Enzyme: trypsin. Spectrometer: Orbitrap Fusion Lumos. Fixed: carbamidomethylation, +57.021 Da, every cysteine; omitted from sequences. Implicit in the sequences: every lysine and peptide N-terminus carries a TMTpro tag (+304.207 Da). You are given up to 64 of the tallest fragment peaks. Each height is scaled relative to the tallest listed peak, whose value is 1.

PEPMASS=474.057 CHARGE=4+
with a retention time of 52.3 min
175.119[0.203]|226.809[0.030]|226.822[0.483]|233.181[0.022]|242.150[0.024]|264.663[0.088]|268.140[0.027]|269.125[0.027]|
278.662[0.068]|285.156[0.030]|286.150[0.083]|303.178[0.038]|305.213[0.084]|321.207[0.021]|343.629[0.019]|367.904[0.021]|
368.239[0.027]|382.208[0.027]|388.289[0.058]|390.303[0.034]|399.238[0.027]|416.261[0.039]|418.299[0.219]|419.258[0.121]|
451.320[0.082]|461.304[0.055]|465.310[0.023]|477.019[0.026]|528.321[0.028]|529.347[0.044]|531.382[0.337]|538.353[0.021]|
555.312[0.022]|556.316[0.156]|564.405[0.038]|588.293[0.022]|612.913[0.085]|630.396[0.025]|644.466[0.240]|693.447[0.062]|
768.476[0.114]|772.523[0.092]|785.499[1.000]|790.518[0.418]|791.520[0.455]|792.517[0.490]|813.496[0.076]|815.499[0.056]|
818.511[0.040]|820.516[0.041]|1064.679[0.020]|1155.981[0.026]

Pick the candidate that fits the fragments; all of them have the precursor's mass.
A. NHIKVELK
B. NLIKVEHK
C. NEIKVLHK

Candidate A. How many b and y ions match? 9 for A, 2 for B and 2 for C.

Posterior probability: 99%
Fragment matches: 278.662 (b(2)++) | 305.213 (cleaved tag) | 367.904 (b(4)+++) | 368.239 (b(4)+++ iso1) | 419.258 (b(1)) | 451.320 (y(1)) | 528.321 (a(2)) | 556.316 (b(2)) | 564.405 (y(2)) | 612.913 (y(5)++) | 693.447 (y(3)) | 792.517 (y(4))